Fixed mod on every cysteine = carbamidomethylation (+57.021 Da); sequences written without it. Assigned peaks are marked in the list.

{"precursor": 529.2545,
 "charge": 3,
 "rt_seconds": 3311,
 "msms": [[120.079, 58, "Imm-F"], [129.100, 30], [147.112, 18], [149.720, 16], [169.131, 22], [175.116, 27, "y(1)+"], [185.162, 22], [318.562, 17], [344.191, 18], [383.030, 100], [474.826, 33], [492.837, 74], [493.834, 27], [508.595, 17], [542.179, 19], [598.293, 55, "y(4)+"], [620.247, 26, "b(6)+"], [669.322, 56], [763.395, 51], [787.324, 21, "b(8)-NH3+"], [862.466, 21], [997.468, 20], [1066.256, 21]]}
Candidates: {"KSDDSSPSIAFFER": "60%"}
Measured neutral mass: 1584.742 Da

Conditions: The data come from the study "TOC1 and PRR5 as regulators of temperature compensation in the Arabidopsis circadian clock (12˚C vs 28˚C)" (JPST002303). Sample from Arabidopsis thaliana. The protein sample was treated with trypsin for digestion. The mass spectrometer used was Orbitrap Exploris 480, with HCD as the fragmentation method.